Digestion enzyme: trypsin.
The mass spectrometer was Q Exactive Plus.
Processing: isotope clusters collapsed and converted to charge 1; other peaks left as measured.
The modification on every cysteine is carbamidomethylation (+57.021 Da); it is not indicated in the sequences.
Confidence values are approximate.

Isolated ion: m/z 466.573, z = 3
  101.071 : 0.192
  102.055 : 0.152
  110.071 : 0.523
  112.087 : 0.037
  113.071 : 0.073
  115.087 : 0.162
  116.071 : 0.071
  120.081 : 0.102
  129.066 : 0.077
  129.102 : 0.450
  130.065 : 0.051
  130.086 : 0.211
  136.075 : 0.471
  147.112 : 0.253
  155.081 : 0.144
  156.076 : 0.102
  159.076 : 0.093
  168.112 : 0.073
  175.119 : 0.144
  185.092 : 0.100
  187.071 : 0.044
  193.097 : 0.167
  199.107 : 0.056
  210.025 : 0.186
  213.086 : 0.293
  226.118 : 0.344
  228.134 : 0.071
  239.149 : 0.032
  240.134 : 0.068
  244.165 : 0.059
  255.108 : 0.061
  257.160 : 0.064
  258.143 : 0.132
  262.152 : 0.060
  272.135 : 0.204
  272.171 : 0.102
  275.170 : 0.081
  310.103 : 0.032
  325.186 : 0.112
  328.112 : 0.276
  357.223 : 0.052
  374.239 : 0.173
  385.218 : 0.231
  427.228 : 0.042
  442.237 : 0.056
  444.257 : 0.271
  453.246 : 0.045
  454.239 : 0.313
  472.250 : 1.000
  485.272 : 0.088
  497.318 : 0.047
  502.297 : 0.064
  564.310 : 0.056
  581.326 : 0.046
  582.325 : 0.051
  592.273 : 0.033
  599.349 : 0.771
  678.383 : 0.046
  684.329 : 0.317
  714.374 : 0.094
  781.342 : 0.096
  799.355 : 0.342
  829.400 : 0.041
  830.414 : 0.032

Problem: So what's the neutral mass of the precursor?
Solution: 1396.697 Da, the result of (m/z minus 1.00728) times 3.

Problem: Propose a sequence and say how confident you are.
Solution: RDLSPDDPQVQK
Posterior probability: 0.99

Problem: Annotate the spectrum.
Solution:
101.071 immonium Q
112.087 immonium R-NH3
129.102 y1-H2O+
130.086 y1-NH3+
147.112 y1+
185.092 internal-SP
213.086 internal-PD
226.118 internal-PQ
228.134 internal-QV
255.108 b2-NH3+
257.160 y2-H2O+
258.143 y2-NH3+
272.135 b2+
275.170 y2+
325.186 internal-PQV
328.112 internal-PDD
357.223 a3+
374.239 y3+
385.218 b3+
444.257 a4+
453.246 internal-PQVQ
454.239 b4-H2O+
472.250 b4+
485.272 y4-NH3+
502.297 y4+
582.325 y5-NH3+
599.349 y5+
684.329 b6+
714.374 y6+
781.342 b7-H2O+
799.355 b7+
829.400 y7+

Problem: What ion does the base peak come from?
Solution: m/z 472.250 is b4+: the first 4 residues (RDLS), charge 1+.

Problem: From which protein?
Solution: Cystatin-M (CST6, Q15828), residues 39 to 50.